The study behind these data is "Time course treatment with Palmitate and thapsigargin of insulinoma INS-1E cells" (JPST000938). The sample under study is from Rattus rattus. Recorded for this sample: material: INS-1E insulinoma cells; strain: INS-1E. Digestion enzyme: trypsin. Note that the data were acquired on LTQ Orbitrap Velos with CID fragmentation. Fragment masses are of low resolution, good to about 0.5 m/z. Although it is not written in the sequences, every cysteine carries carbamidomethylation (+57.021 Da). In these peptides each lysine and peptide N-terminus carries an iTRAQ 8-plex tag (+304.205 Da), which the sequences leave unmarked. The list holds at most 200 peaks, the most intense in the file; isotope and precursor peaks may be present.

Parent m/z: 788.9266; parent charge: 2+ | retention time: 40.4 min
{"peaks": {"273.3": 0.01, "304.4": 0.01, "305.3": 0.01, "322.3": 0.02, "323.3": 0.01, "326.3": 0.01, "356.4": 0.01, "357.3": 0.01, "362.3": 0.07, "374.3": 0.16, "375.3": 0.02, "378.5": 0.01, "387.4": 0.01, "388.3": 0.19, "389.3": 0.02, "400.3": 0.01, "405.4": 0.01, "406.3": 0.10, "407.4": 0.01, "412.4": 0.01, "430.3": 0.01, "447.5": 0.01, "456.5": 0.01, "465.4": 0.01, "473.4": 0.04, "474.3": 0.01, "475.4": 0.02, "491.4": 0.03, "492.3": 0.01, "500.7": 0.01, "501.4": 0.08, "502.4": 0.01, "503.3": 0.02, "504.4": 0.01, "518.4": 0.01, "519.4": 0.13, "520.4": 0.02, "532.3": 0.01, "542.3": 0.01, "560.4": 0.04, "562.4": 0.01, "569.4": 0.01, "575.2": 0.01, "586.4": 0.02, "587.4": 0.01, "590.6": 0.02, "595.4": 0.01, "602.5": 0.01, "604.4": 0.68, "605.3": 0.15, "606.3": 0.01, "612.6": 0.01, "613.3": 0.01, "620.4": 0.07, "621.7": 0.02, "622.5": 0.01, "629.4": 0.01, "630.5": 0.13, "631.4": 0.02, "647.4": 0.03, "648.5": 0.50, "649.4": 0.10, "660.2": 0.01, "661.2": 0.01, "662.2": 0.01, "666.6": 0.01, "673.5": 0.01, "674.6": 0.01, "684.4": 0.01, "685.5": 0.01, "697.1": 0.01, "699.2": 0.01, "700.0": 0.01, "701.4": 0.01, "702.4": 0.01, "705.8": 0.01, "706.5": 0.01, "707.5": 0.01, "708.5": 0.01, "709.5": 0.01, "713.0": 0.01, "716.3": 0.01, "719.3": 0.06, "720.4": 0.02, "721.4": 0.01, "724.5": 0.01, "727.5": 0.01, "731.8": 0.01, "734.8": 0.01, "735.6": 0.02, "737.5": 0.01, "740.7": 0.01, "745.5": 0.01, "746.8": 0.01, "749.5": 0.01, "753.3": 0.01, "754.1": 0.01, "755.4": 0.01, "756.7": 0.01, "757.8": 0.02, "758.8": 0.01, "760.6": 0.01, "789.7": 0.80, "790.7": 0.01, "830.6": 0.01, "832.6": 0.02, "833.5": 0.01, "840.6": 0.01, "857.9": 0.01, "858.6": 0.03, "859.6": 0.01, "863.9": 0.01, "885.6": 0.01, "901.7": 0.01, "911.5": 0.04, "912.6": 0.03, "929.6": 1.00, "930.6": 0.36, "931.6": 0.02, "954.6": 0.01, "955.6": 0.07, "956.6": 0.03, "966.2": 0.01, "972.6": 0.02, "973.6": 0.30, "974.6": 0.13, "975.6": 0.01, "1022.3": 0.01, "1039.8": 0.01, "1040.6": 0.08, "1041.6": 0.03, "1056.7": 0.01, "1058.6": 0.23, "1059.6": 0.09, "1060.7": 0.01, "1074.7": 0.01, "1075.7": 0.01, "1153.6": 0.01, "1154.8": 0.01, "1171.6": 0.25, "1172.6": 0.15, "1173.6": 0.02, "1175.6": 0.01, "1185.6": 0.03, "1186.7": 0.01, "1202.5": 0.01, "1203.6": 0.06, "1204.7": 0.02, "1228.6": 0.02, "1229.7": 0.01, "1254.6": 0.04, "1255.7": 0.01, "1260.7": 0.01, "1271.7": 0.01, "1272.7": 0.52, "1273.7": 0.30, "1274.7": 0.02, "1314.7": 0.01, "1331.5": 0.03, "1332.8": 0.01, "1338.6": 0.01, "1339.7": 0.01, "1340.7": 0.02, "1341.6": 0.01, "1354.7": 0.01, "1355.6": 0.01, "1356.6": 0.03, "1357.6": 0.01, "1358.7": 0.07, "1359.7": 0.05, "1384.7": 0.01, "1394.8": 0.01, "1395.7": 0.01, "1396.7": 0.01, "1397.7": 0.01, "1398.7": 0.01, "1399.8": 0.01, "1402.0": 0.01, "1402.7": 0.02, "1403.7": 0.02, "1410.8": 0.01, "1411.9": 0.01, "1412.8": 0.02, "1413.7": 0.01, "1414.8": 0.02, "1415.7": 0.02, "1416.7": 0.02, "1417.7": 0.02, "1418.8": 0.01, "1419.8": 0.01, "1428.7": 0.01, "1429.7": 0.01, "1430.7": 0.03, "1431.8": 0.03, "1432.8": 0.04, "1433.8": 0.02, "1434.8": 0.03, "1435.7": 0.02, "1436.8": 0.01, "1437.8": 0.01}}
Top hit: TLEPLDTEGAAR - 0.99
Modifications: only the fixed ones | Chemical formula: C60[13C]7H113N18[15N]O24 | Monoisotopic mass: 1575.8411 Da | Bonds covered: 8 of 11 | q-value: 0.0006
Matched peaks: y4 374.3; y4 13C 375.3; b1 406.3; b1 13C 407.4; a2 491.4; b2-H2O 501.4; b2-H2O 13C 502.4; y5 503.3; y5 13C 504.4; b2 519.4; b2 13C 520.4; y6 604.4; y6 13C 605.3; a3 620.4; b3-H2O 630.5; b3 648.5; b3 13C 649.4; y7 719.3; y7 13C 720.4; y8 832.6; y8 13C 833.5; b5 858.6; b5 13C 859.6; y9-H2O 911.5; y9 929.6; y9 13C 930.6; b6-H2O 955.6; b6 973.6; b6 13C 974.6; y10-H2O 1040.6; y10 1058.6; y10 13C 1059.6; y11 1171.6; y11 13C 1172.6; b8-H2O 1185.6; b8-H2O 13C 1186.7; b8 1203.6; b8 13C 1204.7